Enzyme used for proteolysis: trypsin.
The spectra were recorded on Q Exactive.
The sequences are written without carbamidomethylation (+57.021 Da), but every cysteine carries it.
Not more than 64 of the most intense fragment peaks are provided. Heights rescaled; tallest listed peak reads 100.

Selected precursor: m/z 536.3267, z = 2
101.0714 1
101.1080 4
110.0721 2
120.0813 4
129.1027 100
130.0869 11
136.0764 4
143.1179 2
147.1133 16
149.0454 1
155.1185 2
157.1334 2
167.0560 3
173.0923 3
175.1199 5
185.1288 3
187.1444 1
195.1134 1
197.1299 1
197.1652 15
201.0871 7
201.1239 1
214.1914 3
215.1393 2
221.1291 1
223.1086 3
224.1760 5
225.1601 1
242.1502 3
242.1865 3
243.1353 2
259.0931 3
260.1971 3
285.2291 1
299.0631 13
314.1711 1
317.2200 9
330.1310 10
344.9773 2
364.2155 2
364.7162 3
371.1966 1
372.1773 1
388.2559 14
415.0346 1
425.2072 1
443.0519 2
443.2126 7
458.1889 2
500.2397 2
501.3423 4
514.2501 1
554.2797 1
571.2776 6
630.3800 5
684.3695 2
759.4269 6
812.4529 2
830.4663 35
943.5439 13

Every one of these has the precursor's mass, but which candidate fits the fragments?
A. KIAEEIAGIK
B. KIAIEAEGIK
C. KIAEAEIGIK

A, namely KIAEEIAGIK. The b and y ion matches total 11 for A, 8 for B and 9 for C.

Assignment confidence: 0.99
Annotated peaks:
147.1133 y1 +K
260.1971 y2 +I
317.2200 y3 +G
388.2559 y4 +A
501.3423 y5 +I
630.3800 y6 +E
759.4269 y7 +E
830.4663 y8 +A
943.5439 y9 +I
242.1865 b2 +KI
812.4529 b8
129.1027 y1-18
130.0869 y1-17
224.1760 b2-18
225.1601 b2-17
554.2797 b5-17
101.1080 a1
214.1914 a2
285.2291 a3
242.1502 int(IAG)
314.1711 int(IAE)
330.1310 int(AEE)
372.1773 int(EEI)
443.2126 int(IAEE)